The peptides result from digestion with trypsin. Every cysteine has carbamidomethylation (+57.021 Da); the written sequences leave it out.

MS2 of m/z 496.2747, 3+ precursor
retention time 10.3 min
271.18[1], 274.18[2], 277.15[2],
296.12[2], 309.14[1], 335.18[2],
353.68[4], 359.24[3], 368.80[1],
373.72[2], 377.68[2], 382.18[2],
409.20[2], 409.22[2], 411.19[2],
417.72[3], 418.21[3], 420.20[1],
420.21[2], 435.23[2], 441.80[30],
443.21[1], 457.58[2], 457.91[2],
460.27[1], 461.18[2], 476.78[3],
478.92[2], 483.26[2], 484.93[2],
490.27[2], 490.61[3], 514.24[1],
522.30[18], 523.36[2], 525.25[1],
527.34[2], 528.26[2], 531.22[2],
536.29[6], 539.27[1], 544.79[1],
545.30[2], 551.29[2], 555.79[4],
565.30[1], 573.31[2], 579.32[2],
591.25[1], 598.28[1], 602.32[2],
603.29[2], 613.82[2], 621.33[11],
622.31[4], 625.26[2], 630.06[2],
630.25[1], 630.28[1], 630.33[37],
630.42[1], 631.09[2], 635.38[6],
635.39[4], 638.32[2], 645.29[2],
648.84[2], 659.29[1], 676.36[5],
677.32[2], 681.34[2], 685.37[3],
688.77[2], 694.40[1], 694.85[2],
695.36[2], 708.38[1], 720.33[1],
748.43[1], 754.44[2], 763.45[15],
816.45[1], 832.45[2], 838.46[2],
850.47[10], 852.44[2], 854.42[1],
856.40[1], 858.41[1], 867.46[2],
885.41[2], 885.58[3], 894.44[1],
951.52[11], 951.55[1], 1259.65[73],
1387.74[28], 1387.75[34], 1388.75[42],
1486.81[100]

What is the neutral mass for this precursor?
The value is 1485.802 Da, the product of (m/z − 1.00728) and 3.

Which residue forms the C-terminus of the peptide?
Arginine, symbol R.

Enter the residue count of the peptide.
Peptide length = 14 residues.

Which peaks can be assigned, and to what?
271.18: y2-NH3
277.15: int IY
353.68: b8-H2O^2+
359.24: y3
373.72: y6-NH3^2+
417.72: b9-H2O^2+
418.21: b9-NH3^2+
483.26: b10^2+
490.27: precursor-H2O^3+
490.61: precursor-NH3^3+
522.30: y4
536.29: b6
544.79: y9^2+
555.79: b11-H2O^2+
573.31: y10^2+
621.33: y12-H2O^2+
630.33: y12^2+
635.38: y5
685.37: y13-H2O^2+
763.45: y6
832.45: y7-H2O
850.47: y7
852.44: b9
951.52: y8
1259.65: y12
1387.74: y13
1388.75: y13 iso1
1486.81: precursor

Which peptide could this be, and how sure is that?
1. VKGGGHTSQIYAIR (99%)

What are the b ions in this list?
b6, b9 and b10.

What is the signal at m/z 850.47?
The peak at m/z 850.47 belongs to y7, i.e. the last 7 residues (SQIYAIR), charge 1+.

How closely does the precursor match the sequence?
The calculated m/z equals 496.2757; accordingly, the error equals -2.0 ppm.